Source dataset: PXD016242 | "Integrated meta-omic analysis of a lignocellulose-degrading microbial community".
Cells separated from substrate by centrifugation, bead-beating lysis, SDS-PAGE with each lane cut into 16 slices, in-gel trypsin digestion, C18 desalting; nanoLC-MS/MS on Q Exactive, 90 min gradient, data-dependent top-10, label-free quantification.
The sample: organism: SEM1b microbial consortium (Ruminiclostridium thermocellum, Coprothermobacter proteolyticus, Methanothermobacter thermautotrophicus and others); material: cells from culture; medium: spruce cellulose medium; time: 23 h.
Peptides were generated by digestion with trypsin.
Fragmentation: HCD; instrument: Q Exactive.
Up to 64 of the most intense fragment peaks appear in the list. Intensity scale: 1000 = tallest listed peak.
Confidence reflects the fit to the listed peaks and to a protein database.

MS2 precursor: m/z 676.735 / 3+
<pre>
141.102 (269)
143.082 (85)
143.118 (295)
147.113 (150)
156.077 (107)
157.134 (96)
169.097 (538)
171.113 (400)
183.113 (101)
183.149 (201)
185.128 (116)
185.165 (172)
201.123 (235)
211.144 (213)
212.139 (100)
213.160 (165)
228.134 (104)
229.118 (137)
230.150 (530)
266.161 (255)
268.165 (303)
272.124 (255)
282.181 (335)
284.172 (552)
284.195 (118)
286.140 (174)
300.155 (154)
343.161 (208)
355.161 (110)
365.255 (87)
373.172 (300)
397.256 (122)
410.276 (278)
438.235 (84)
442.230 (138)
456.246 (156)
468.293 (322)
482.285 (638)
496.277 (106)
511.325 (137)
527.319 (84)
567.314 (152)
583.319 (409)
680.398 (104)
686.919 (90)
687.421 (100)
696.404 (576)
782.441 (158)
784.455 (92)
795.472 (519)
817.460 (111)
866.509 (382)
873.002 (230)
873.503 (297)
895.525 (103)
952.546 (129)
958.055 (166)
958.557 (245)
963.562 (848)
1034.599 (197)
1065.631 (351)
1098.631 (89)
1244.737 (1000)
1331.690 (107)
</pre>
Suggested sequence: LGIGDVTKPLAPAVIDALHK - 99%
Formula: C93H158N24O26; Theoretical neutral mass: 2027.1779 Da; Share of listed intensity explained: 87%; Organism: Acetivibrio thermocellus; Order not fixed by the main ion series: G4-D5, V6-T7, P9-L10
Interpreted peaks: y1 (147.113), y2 (284.172), y3 (397.256), y4 (468.293), y5 (583.319), y6 (696.404), y7 (795.472), y8 (866.509), y9 (963.562), y9 2+ (482.285), y10 (1034.599), y12 (1244.737), y13 2+ (686.919), y19 2+ (958.055), b2 (171.113), b3 (284.195), b5 (456.246), b8 (784.455), b11 (1065.631), y2-H2O (266.161), b5-H2O (438.235), a2 (143.118), internal-AP-CO (141.102), internal-LA-CO (157.134), internal-AP (169.097), internal-VT-H2O (183.113), internal-PL-CO (183.149), internal-LA (185.128), internal-VI-CO (185.165), internal-VT (201.123), internal-PL (211.144), internal-TK-H2O (212.139), internal-VI (213.160), internal-GIG (228.134), internal-ID (229.118), internal-TK (230.150), internal-PAV (268.165), internal-GDV (272.124), internal-PLA (282.181), internal-IGD (286.140), internal-IDA (300.155), internal-GIGD (343.161), internal-GDVT (373.172), internal-KPLA (410.276), internal-PAVID (496.277), internal-PAVIDA (567.314), y13 2+ isotope (687.421), y19 2+ isotope (958.557)